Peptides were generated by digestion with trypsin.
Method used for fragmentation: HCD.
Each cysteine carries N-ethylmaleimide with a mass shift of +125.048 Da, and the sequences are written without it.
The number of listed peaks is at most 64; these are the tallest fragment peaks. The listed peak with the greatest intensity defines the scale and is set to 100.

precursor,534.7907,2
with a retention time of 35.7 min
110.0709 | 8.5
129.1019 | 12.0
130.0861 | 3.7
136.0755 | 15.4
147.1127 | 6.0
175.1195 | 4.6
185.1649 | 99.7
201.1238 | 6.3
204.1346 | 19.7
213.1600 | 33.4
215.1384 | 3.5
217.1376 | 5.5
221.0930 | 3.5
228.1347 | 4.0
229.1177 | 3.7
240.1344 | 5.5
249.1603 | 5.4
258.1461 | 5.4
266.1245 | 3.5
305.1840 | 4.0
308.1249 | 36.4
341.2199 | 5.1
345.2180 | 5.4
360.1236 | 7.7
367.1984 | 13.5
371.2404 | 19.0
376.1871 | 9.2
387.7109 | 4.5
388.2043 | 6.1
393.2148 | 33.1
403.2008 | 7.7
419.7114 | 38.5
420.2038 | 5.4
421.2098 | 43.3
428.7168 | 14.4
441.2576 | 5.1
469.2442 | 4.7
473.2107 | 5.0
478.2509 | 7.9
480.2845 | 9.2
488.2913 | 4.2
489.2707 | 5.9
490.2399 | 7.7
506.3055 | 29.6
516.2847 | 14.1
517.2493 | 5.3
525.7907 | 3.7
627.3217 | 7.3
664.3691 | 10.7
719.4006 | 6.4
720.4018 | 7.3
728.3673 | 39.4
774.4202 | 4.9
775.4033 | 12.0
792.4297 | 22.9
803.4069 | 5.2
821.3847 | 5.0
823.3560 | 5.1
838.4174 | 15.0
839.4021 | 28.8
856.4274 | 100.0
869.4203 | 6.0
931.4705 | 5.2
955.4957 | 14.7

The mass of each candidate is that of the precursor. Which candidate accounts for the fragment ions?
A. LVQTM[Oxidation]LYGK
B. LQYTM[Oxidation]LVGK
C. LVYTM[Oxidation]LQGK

A. b and y ions with a match: 12 for A, 5 for B and 7 for C.

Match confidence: very high, 99%
Peak identities:
129.1019,y1-H2O
130.0861,y1-NH3
136.0755,imm. Y
147.1127,y1
185.1649,a2
204.1346,y2
213.1600,b2
221.0930,internal-YG
228.1347,internal-VQ
341.2199,b3
367.1984,y3
419.7114,y7-H2O 2+
420.2038,y7-NH3 2+
428.7168,y7 2+
469.2442,y8-H2O 2+
478.2509,y8 2+
480.2845,y4
525.7907,precursor-H2O 2+
627.3217,y5
664.3691,y6-CH4SO
728.3673,y6
792.4297,y7-CH4SO
838.4174,y7-H2O
839.4021,y7-NH3
856.4274,y7
955.4957,y8